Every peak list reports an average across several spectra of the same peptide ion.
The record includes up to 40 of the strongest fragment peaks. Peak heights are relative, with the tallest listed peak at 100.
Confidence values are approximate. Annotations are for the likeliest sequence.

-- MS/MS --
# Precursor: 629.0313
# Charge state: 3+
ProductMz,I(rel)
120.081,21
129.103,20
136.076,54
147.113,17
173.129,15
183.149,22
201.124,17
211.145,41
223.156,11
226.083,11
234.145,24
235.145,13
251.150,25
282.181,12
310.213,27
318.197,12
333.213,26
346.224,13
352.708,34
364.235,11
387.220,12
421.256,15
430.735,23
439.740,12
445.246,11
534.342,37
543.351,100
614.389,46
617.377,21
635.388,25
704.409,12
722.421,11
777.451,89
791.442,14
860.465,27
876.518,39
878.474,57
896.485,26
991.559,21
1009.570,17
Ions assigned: 147.113: y1 +K | 234.145: y2 +S | 333.213: y3 +V | 543.351: y5 +PL | 614.389: y6 +A | 777.451: y7 +Y | 876.518: y8 +V | 251.150: b2 +HL | 364.235: b3 +I | 421.256: b4 +G | 534.342: b5 +L | 635.388: b6 +T | 318.197: b6++ | 722.421: b7 +S | 896.485: b9 +SS | 1009.570: b10 +L | 129.103: y1-H2O | 346.224: b3-H2O | 617.377: b6-H2O | 704.409: b7-H2O | 352.708: b7-H2O++ | 791.442: b8-H2O | 878.474: b9-H2O | 439.740: b9-H2O++ | 991.559: b10-H2O | 223.156: a2 | 173.129: int. SL-CO | 183.149: int. PL-CO | 201.124: int. SL | 211.145: int. PL | 282.181: int. APL | 310.213: int. PLV | 387.220: int. SSLV | 445.246: int. YAPL | 136.076: Imm-Y
Matches:
- HLIGLTSSSLVYAPLVSK	99%
PTMs: none
Elemental formula: C87H145N21O25
Theoretical neutral mass: 1884.0720 Da

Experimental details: Sample from Escherichia coli. Precursors were fragmented using HCD.